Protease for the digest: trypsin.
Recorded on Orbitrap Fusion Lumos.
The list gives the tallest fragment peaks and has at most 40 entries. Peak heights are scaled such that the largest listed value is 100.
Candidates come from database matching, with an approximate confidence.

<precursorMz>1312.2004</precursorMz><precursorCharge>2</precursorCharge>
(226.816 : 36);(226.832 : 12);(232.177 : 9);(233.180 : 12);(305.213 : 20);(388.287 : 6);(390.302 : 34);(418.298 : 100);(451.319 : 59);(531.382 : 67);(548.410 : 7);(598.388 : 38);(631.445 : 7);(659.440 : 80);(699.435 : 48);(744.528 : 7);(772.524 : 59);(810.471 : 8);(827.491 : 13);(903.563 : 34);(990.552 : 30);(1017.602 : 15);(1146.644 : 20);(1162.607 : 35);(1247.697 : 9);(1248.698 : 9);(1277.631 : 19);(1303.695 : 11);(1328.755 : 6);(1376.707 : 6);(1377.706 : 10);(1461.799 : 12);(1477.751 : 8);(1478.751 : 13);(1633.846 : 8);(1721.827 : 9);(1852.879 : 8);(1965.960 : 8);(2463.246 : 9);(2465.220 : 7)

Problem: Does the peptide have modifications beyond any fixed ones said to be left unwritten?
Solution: Yes. Modification list: a TMTpro tag on the N-terminus and a TMTpro tag on K17.

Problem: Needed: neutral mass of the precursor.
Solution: Multiplying (m/z − 1.00728) by 2 gives a neutral mass of 2622.386 Da.

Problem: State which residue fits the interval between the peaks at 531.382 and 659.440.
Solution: The step is 128.058; glutamine (Q) has residue mass 128.059 and matches it.

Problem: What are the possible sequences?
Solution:
* [TMTpro]-LIQLMNETVDGDYQTFK[TMTpro], almost certain

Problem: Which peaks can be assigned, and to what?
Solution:
451.319 y1 +K[TMTpro]
598.388 y2 +F
699.435 y3 +T
827.491 y4 +Q
990.552 y5 +Y
1162.607 y7 +GD
1277.631 y8 +D
1376.707 y9 +V
1477.751 y10 +T
418.298 b1 +[TMTpro]-L
531.382 b2 +I
659.440 b3 +Q
772.524 b4 +L
903.563 b5 +M
1017.602 b6 +N
1146.644 b7 +E
1247.697 b8 +T
1461.799 b10 +VD
1633.846 b12 +GD
810.471 y4-17
1328.755 b9-18
390.302 a1
631.445 a3
744.528 a4
1303.695 p-17^2
305.213 intact tag
1248.698 b8 iso1
1377.706 y9 iso1
1478.751 y10 iso1

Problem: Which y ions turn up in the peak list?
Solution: y1, y2, y3, y4, y5, y7, y8, y9 and y10.